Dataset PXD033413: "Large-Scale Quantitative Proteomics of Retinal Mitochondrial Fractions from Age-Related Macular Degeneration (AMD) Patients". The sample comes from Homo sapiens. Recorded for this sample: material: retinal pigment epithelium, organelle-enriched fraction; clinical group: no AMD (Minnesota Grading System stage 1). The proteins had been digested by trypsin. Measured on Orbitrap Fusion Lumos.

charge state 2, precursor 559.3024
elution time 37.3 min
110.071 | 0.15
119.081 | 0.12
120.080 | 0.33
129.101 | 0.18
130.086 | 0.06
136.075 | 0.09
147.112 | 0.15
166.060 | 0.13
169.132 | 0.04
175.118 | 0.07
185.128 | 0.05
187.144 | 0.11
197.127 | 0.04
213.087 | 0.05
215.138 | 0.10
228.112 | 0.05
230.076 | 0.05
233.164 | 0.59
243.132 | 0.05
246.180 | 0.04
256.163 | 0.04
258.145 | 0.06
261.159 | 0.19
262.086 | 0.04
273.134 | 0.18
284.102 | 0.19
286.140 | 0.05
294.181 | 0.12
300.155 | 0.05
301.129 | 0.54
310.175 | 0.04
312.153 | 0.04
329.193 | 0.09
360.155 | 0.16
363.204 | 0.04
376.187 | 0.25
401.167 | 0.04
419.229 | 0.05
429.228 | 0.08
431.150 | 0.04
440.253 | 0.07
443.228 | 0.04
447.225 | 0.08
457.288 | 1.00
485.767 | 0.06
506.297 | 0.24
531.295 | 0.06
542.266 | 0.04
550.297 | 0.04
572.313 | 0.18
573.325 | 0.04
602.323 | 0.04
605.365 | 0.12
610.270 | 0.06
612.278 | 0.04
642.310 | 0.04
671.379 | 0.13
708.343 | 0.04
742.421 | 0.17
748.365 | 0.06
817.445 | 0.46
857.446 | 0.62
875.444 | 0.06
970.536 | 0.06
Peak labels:
457.29 → y4
857.45 → y8
233.16 → a2
120.08 → immonium F
376.19 → b3
261.16 → b2
572.31 → y5
129.10 → y1-H2O
742.42 → y7
147.11 → y1
671.38 → y6
429.23 → y8²⁺
447.23 → b4
485.77 → y9²⁺
970.54 → y9
130.09 → y1-NH3
300.16 → int LDA
213.09 → int DP
286.14 → int DAV
419.23 → a4
363.20 → y7-NH3²⁺
312.15 → int VDP
550.30 → precursor-H2O²⁺
401.17 → int DAVD
Match: FLDAVDPGRK
Estimated probability: 99%
Not ruled out: none
Monoisotopic mass: 1116.5928 Da | Bond coverage: 7 of 9 | Protein match: Spectrin alpha chain, erythrocytic 1 (SPTA1, P02549) | Residues: 2322-2331